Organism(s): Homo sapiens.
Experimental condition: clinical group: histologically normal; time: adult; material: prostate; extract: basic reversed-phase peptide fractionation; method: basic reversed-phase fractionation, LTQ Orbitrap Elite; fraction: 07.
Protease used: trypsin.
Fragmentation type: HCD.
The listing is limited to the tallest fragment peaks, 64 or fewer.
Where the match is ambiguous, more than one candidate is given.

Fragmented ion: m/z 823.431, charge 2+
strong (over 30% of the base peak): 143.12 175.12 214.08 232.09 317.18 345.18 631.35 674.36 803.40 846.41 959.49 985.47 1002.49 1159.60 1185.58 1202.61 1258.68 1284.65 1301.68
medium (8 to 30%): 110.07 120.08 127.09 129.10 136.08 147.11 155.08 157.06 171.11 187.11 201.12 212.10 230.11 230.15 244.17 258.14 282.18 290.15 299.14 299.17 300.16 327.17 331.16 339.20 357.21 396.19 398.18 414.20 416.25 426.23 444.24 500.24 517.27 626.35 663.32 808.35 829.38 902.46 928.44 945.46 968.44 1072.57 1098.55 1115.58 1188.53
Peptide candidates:
- SSGIVSLGVGDR(cit)NIDR | 98%
Theoretical neutral mass: 1644.8431 Da
What each peak is: 175.12 y1 +R, 290.15 y2 +D, 517.27 y4 +NI, 674.36 y5 +R(cit), 846.41 y7 +GD, 1002.49 y9 +GV, 1115.58 y10 +L, 1202.61 y11 +S, 1301.68 y12 +V, 232.09 b3 +SSG, 345.18 b4 +I, 444.24 b5 +V, 500.24 y4-NH3, 829.38 y7-NH3, 985.47 y9-NH3, 1098.55 y10-NH3, 1185.58 y11-NH3, 1284.65 y12-NH3, 157.06 b2-H2O, 214.08 b3-H2O, 327.17 b4-H2O, 426.23 b5-H2O, 626.35 b7-H2O, 317.18 a4, 416.25 a5, 143.12 GI-CO internal, 171.11 GI internal, 187.11 VS internal, 201.12 SL internal, 258.14 SGI internal, 357.21 SGIV internal